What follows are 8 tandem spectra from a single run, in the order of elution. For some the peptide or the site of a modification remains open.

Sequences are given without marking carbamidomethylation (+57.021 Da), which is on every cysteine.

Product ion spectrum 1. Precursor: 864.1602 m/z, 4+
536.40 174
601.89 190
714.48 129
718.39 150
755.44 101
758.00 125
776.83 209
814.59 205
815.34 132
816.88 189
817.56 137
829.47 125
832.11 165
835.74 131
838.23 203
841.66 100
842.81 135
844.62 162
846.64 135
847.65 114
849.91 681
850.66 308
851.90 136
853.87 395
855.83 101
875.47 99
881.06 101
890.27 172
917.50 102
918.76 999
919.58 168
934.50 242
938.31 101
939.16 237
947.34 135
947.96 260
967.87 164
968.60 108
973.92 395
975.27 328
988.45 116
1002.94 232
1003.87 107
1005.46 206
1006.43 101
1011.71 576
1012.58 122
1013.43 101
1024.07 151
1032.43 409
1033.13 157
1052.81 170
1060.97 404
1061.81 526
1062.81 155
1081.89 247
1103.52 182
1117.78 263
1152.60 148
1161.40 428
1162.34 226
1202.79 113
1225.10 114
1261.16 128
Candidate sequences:
1. [Carbamyl]-REEFLSEAQSLVQHSRAEEGNAQYDLFEK, probability 75%
Interpreted peaks:
536.40 174 y4
601.89 190 ?
714.48 129 ?
718.39 150 b5
755.44 101 ?
758.00 125 ?
776.83 209 ?
814.59 205 ?
815.34 132 ?
816.88 189 ?
817.56 137 ?
829.47 125 ?
832.11 165 ?
835.74 131 y14++
838.23 203 ?
841.66 100 ?
842.81 135 ?
844.62 162 ?
846.64 135 ?
847.65 114 ?
849.91 681 b14++
850.66 308 ?
851.90 136 ?
853.87 395 ?
855.83 101 ?
875.47 99 ?
881.06 101 ?
890.27 172 ?
917.50 102 b7-NH3
918.76 999 ?
919.58 168 ?
934.50 242 b7
938.31 101 ?
939.16 237 ?
947.34 135 ?
947.96 260 ?
967.87 164 ?
968.60 108 ?
973.92 395 b25+++
975.27 328 ?
988.45 116 b8-NH3
1002.94 232 ?
1003.87 107 ?
1005.46 206 b8
1006.43 101 b8 M+1
1011.71 576 y17++
1012.58 122 ?
1013.43 101 ?
1024.07 151 ?
1032.43 409 ?
1033.13 157 ?
1052.81 170 ?
1060.97 404 y18++
1061.81 526 ?
1062.81 155 ?
1081.89 247 ?
1103.52 182 ?
1117.78 263 y19++
1152.60 148 ?
1161.40 428 y20++
1162.34 226 ?
1202.79 113 ?
1225.10 114 y21++
1261.16 128 ?

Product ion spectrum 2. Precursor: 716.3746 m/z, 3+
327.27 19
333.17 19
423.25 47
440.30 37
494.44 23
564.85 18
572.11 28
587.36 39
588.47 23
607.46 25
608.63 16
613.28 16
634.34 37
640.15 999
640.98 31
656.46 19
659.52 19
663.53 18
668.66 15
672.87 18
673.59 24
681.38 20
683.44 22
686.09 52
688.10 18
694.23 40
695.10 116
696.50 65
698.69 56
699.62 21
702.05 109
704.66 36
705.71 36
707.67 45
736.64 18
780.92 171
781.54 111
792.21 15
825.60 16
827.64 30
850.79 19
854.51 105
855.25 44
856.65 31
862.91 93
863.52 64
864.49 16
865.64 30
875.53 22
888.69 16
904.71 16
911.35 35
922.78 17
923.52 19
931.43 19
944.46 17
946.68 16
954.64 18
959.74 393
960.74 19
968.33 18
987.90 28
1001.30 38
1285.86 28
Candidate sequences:
1. [Carbamyl]-GEPLFPRLEAEEEIAYIK, probability 45%
2. [Carbamyl]-GEPLFPRIEAEEEIAYIK, probability 45%
I/L variants: identical fragment masses.
Interpreted peaks, taking the likeliest candidate:
327.27 19 ?
333.17 19 ?
423.25 47 y3
440.30 37 b4
494.44 23 y4
564.85 18 ?
572.11 28 ?
587.36 39 b5
588.47 23 ?
607.46 25 y5
608.63 16 ?
613.28 16 ?
634.34 37 ?
640.15 999 y16+++
640.98 31 ?
656.46 19 ?
659.52 19 ?
663.53 18 ?
668.66 15 ?
672.87 18 ?
673.59 24 ?
681.38 20 ?
683.44 22 ?
686.09 52 ?
688.10 18 ?
694.23 40 ?
695.10 116 ?
696.50 65 ?
698.69 56 ?
699.62 21 ?
702.05 109 ?
704.66 36 ?
705.71 36 ?
707.67 45 ?
736.64 18 ?
780.92 171 y13++
781.54 111 ?
792.21 15 ?
825.60 16 ?
827.64 30 b14++
850.79 19 ?
854.51 105 ?
855.25 44 ?
856.65 31 ?
862.91 93 b15++
863.52 64 ?
864.49 16 ?
865.64 30 y7
875.53 22 ?
888.69 16 ?
904.71 16 ?
911.35 35 y15++
922.78 17 ?
923.52 19 ?
931.43 19 ?
944.46 17 ?
946.68 16 ?
954.64 18 ?
959.74 393 y16++
960.74 19 ?
968.33 18 ?
987.90 28 ?
1001.30 38 b17++
1285.86 28 ?

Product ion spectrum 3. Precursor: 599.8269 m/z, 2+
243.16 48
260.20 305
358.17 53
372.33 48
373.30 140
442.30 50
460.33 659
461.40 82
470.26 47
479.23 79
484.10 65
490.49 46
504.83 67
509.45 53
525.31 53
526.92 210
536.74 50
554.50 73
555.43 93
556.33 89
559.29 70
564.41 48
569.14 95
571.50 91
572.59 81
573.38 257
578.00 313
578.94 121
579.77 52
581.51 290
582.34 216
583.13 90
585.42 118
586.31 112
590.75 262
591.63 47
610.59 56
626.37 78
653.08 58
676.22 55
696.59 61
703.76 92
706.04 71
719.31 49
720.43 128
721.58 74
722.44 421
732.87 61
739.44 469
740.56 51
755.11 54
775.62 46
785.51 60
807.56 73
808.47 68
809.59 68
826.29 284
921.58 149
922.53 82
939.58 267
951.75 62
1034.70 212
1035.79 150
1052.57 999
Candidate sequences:
1. YGK[Carbamyl]SFLSLLQ, probability 50%
2. [Carbamyl]-YGKSFLSLLQ, probability 35%
These differ only in where the modification sits.
Interpreted peaks, taking the likeliest candidate:
243.16 48 y2-NH3
260.20 305 y2
358.17 53 ?
372.33 48 ?
373.30 140 y3
442.30 50 y4-H2O
460.33 659 y4
461.40 82 y4 M+1
470.26 47 ?
479.23 79 b4
484.10 65 ?
490.49 46 ?
504.83 67 ?
509.45 53 ?
525.31 53 ?
526.92 210 b9++
536.74 50 ?
554.50 73 ?
555.43 93 y5-H2O
556.33 89 ?
559.29 70 ?
564.41 48 ?
569.14 95 ?
571.50 91 ?
572.59 81 ?
573.38 257 y5
578.00 313 ?
578.94 121 ?
579.77 52 ?
581.51 290 ?
582.34 216 ?
583.13 90 ?
585.42 118 ?
586.31 112 ?
590.75 262 precursor-H2O++
591.63 47 ?
610.59 56 ?
626.37 78 b5
653.08 58 ?
676.22 55 ?
696.59 61 ?
703.76 92 ?
706.04 71 ?
719.31 49 ?
720.43 128 y6
721.58 74 y6 M+1
722.44 421 b6-NH3
732.87 61 ?
739.44 469 b6
740.56 51 b6 M+1
755.11 54 ?
775.62 46 ?
785.51 60 ?
807.56 73 y7
808.47 68 ?
809.59 68 ?
826.29 284 ?
921.58 149 b8-H2O
922.53 82 ?
939.58 267 b8
951.75 62 ?
1034.70 212 b9-H2O
1035.79 150 b9-H2O M+1
1052.57 999 b9

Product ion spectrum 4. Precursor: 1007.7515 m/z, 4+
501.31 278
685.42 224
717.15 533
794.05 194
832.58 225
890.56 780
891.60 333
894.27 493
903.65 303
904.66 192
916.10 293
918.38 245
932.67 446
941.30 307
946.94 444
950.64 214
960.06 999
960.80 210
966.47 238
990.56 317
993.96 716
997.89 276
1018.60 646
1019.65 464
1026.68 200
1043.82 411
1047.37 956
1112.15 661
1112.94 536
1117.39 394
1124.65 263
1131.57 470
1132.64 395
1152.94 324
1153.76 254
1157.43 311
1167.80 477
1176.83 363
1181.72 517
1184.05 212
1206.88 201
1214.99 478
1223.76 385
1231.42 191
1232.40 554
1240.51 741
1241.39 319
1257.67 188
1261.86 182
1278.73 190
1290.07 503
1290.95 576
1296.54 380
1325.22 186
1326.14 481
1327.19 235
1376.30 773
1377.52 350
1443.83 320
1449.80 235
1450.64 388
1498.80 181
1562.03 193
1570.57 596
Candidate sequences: unassigned

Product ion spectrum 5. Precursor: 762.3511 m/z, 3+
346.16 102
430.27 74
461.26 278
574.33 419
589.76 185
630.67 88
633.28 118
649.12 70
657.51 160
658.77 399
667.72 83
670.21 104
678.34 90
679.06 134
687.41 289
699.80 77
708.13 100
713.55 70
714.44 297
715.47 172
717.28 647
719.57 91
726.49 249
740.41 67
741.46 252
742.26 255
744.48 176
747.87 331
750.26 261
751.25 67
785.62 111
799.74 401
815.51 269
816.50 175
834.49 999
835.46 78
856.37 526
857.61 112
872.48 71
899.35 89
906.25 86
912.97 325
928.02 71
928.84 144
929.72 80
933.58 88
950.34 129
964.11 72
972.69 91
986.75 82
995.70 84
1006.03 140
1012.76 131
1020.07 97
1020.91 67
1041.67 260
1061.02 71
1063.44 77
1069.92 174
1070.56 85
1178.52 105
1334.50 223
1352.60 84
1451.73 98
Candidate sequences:
1. [Carbamyl]-YDGGHDFDLDSSVFLLDAAGK, probability 55%
Interpreted peaks:
346.16 102 y4
430.27 74 ?
461.26 278 y5
574.33 419 y6
589.76 185 b10++
630.67 88 ?
633.28 118 b11++
649.12 70 ?
657.51 160 ?
658.77 399 ?
667.72 83 ?
670.21 104 b6-H2O
678.34 90 ?
679.06 134 ?
687.41 289 y7
699.80 77 ?
708.13 100 ?
713.55 70 ?
714.44 297 ?
715.47 172 ?
717.28 647 ?
719.57 91 ?
726.49 249 ?
740.41 67 ?
741.46 252 ?
742.26 255 ?
744.48 176 ?
747.87 331 ?
750.26 261 ?
751.25 67 ?
785.62 111 ?
799.74 401 y15++ or b14++
815.51 269 ?
816.50 175 ?
834.49 999 y8
835.46 78 ?
856.37 526 b15++
857.61 112 ?
872.48 71 ?
899.35 89 ?
906.25 86 ?
912.97 325 b16++
928.02 71 ?
928.84 144 ?
929.72 80 ?
933.58 88 y9
950.34 129 b8
964.11 72 ?
972.69 91 ?
986.75 82 ?
995.70 84 ?
1006.03 140 b18++
1012.76 131 ?
1020.07 97 ?
1020.91 67 ?
1041.67 260 b19++
1061.02 71 b20-H2O++
1063.44 77 b9
1069.92 174 b20++
1070.56 85 ?
1178.52 105 b10
1334.50 223 b12-H2O
1352.60 84 b12
1451.73 98 b13

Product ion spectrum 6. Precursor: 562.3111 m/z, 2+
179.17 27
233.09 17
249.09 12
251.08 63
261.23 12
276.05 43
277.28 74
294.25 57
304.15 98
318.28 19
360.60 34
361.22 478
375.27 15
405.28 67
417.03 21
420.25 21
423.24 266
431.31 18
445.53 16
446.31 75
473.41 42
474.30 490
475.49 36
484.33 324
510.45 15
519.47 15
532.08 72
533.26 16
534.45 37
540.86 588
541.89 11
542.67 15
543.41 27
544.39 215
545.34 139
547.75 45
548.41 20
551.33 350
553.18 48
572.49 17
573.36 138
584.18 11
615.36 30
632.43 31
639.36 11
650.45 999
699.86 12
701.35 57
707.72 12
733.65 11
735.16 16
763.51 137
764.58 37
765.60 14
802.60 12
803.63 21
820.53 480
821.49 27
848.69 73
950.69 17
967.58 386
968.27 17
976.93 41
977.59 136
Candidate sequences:
1. [Carbamyl]-LFGIVQFEK, probability 90%
Interpreted peaks:
179.17 27 ?
233.09 17 ?
249.09 12 ?
251.08 63 ?
261.23 12 ?
276.05 43 ?
277.28 74 ?
294.25 57 ?
304.15 98 b2
318.28 19 ?
360.60 34 ?
361.22 478 b3
375.27 15 ?
405.28 67 y3-H2O
417.03 21 ?
420.25 21 ?
423.24 266 y3
431.31 18 ?
445.53 16 ?
446.31 75 a4
473.41 42 ?
474.30 490 b4
475.49 36 b4 M+1
484.33 324 y8++
510.45 15 ?
519.47 15 ?
532.08 72 ?
533.26 16 ?
534.45 37 ?
540.86 588 ?
541.89 11 ?
542.67 15 ?
543.41 27 ?
544.39 215 ?
545.34 139 ?
547.75 45 ?
548.41 20 ?
551.33 350 y4
553.18 48 ?
572.49 17 ?
573.36 138 b5
584.18 11 ?
615.36 30 ?
632.43 31 y5-H2O
639.36 11 ?
650.45 999 y5
699.86 12 ?
701.35 57 b6
707.72 12 ?
733.65 11 ?
735.16 16 ?
763.51 137 y6
764.58 37 y6 M+1
765.60 14 ?
802.60 12 ?
803.63 21 ?
820.53 480 y7
821.49 27 y7 M+1
848.69 73 ?
950.69 17 ?
967.58 386 y8
968.27 17 ?
976.93 41 ?
977.59 136 b8

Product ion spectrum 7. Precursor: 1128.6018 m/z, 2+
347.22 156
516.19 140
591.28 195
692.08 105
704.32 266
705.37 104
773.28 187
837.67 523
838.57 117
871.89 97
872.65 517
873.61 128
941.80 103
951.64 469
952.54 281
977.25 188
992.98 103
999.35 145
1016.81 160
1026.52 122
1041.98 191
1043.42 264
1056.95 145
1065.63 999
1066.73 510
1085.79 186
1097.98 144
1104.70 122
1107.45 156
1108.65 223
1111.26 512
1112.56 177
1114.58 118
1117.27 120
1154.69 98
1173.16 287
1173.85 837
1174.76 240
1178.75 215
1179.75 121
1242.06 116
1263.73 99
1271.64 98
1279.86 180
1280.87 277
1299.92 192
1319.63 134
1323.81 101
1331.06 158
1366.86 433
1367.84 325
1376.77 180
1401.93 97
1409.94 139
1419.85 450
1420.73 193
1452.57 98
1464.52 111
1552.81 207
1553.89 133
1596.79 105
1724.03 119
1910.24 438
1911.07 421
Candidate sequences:
1. [Carbamyl]-EFTIGLSVSTLNNPFFVSLK, probability 40%
Interpreted peaks:
347.22 156 y3
516.19 140 b4-H2O
591.28 195 b5
692.08 105 ?
704.32 266 b6
705.37 104 b6 M+1
773.28 187 b7-H2O
837.67 523 y7
838.57 117 y7 M+1
871.89 97 ?
872.65 517 b8-H2O
873.61 128 b8-H2O M+1
941.80 103 ?
951.64 469 y8
952.54 281 y8 M+1
977.25 188 ?
992.98 103 ?
999.35 145 ?
1016.81 160 ?
1026.52 122 ?
1041.98 191 ?
1043.42 264 ?
1056.95 145 ?
1065.63 999 y9
1066.73 510 y9 M+1
1085.79 186 ?
1097.98 144 ?
1104.70 122 ?
1107.45 156 ?
1108.65 223 ?
1111.26 512 ?
1112.56 177 ?
1114.58 118 ?
1117.27 120 ?
1154.69 98 ?
1173.16 287 ?
1173.85 837 b11-H2O
1174.76 240 b11-H2O M+1
1178.75 215 y10
1179.75 121 y10 M+1
1242.06 116 ?
1263.73 99 ?
1271.64 98 ?
1279.86 180 y11
1280.87 277 ?
1299.92 192 ?
1319.63 134 ?
1323.81 101 ?
1331.06 158 ?
1366.86 433 y12
1367.84 325 y12 M+1
1376.77 180 ?
1401.93 97 b13-H2O
1409.94 139 ?
1419.85 450 b13
1420.73 193 b13 M+1
1452.57 98 ?
1464.52 111 ?
1552.81 207 y14
1553.89 133 y14 M+1
1596.79 105 ?
1724.03 119 ?
1910.24 438 b17
1911.07 421 b17 M+1

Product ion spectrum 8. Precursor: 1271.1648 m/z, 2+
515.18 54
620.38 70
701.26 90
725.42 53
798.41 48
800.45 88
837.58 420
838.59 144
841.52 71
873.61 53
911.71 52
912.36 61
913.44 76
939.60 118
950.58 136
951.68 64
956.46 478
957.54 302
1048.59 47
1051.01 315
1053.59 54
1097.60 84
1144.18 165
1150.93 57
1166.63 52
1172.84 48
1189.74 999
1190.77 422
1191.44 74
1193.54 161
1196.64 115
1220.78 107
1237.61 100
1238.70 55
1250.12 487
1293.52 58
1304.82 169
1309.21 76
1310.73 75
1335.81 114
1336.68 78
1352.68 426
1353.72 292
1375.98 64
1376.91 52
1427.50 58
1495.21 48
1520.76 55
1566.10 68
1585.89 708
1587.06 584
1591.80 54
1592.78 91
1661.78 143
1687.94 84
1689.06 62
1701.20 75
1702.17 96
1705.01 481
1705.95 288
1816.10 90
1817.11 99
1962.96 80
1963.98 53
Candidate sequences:
1. [Carbamyl]-IVWHFDDPLADPAAIPLYFVAK, probability 75%
Interpreted peaks:
515.18 54 ?
620.38 70 ?
701.26 90 ?
725.42 53 b12++
798.41 48 ?
800.45 88 ?
837.58 420 y7
838.59 144 y7 M+1
841.52 71 b6
873.61 53 ?
911.71 52 ?
912.36 61 ?
913.44 76 ?
939.60 118 ?
950.58 136 y8
951.68 64 y8 M+1
956.46 478 b7
957.54 302 b7 M+1
1048.59 47 ?
1051.01 315 y19++
1053.59 54 b8
1097.60 84 ?
1144.18 165 ?
1150.93 57 ?
1166.63 52 b9
1172.84 48 y11-NH3
1189.74 999 y11
1190.77 422 y11 M+1
1191.44 74 ?
1193.54 161 y21++
1196.64 115 ?
1220.78 107 ?
1237.61 100 b10
1238.70 55 b10 M+1
1250.12 487 ?
1293.52 58 ?
1304.82 169 y12
1309.21 76 ?
1310.73 75 ?
1335.81 114 ?
1336.68 78 ?
1352.68 426 b11
1353.72 292 b11 M+1
1375.98 64 ?
1376.91 52 ?
1427.50 58 ?
1495.21 48 ?
1520.76 55 b13
1566.10 68 ?
1585.89 708 y15
1587.06 584 y15 M+1
1591.80 54 b14
1592.78 91 ?
1661.78 143 ?
1687.94 84 ?
1689.06 62 ?
1701.20 75 ?
1702.17 96 ?
1705.01 481 b15
1705.95 288 b15 M+1
1816.10 90 y17
1817.11 99 y17 M+1
1962.96 80 y18
1963.98 53 y18 M+1

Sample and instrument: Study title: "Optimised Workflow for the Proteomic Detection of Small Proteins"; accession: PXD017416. Taxon: Bacillus subtilis subsp. subtilis str. 168. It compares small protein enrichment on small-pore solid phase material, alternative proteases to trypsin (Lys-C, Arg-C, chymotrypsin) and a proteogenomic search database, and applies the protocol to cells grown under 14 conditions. Recorded for this sample: strain: 168 trp+; material: cells; extract: Lys-C digest; method: LTQ Orbitrap Elite, CID. Proteolysis: trypsin. These are CID spectra. The fragment scans are low resolution (about ±0.5 m/z).